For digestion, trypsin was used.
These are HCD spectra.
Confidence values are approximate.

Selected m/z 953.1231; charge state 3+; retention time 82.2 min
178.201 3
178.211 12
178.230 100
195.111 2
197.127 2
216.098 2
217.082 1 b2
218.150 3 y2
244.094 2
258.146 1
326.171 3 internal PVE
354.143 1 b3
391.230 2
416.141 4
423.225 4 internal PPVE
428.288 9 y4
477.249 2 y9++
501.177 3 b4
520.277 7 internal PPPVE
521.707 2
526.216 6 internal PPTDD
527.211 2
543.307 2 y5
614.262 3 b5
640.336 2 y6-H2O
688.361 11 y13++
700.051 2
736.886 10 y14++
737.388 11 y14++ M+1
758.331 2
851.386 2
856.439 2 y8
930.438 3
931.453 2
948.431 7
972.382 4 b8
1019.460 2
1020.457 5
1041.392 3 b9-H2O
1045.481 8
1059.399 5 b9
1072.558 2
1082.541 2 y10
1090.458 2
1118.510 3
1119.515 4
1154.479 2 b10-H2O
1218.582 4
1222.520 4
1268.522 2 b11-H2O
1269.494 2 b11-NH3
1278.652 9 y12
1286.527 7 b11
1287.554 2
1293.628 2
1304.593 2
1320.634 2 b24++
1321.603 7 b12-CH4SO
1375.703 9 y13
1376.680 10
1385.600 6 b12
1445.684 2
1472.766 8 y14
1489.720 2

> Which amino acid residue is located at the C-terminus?
Lysine [K].

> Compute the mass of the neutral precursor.
2856.347 Da; that is (m/z − 1.00728) times 3.

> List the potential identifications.
TDHM(ox)IQDDSLNVPPPVEPPTDDPIAK
Estimated probability: 99%
Also possible: nothing close